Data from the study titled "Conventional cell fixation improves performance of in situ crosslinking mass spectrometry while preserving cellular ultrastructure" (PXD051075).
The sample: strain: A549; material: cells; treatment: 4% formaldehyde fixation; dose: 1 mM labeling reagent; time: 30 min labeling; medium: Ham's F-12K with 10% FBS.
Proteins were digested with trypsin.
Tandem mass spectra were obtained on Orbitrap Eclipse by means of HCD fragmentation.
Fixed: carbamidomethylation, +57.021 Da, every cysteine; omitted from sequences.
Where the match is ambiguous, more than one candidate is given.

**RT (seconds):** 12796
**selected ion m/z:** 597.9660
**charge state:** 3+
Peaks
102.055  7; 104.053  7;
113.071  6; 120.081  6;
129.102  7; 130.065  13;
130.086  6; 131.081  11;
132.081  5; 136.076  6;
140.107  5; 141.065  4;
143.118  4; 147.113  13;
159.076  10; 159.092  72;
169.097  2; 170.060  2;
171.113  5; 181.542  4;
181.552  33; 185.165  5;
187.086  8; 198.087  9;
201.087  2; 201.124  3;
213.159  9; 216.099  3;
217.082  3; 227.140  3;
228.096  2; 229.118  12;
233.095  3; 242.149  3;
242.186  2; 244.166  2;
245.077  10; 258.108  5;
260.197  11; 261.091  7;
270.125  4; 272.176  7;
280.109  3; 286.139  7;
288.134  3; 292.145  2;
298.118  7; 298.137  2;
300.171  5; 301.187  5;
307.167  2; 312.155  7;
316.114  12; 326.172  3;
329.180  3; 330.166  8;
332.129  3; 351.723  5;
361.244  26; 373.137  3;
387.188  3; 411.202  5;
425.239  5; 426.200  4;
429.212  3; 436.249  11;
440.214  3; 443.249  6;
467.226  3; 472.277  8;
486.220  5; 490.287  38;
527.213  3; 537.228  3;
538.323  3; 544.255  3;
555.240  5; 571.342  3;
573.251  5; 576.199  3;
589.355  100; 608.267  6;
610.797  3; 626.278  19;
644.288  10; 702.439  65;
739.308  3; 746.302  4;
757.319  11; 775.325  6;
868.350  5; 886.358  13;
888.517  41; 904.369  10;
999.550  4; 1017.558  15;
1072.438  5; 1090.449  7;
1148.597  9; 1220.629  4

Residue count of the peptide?
16 residues long.

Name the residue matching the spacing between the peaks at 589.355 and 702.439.
A gap of 113.084 fits leucine or isoleucine (L/I), residue mass 113.084.

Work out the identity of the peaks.
147.113 y1 +K
260.197 y2 +L
361.244 y3 +T
490.287 y4 +E
589.355 y5 +V
702.439 y6 +L
351.723 y6^2
888.517 y7 +W
1017.558 y8 +E
1148.597 y9 +M
159.076 b2 +GT
216.099 b3 +G
329.180 b4 +L
573.251 b6 +DE
644.288 b7 +A
775.325 b8 +M
904.369 b9 +E
1090.449 b10 +W
129.102 y1-18
130.086 y1-17
242.186 y2-18
472.277 y4-18
571.342 y5-18
436.249 y7-17^2
999.550 y8-18
141.065 b2-18
198.087 b3-18
426.200 b5-18
555.240 b6-18
626.278 b7-18
757.319 b8-18
886.358 b9-18
1072.438 b10-18
131.081 a2
301.187 a4
143.118 int. GL-28
171.113 int. GL
185.165 int. LV-28
201.087 int. EA
201.124 int. LD-28
213.159 int. LV
217.082 int. DE-28
229.118 int. LD
233.095 int. ME-28
245.077 int. DE
261.091 int. ME
272.176 int. WL-28
286.139 int. GLD
300.171 int. WL
312.155 int. VET-18
316.114 int. DEA
330.166 int. VET
332.129 int. EAM
387.188 int. TGLD
411.202 int. EWL-18
429.212 int. EWL
443.249 int. LVET
102.055 imm E
104.053 imm M
159.092 imm W

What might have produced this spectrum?
GTGLDEAMEWLVETLK [0.99]

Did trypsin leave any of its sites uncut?
Missed cleavages: none.

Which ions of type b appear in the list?
b2, b3, b4, b6, b7, b8, b9 and b10.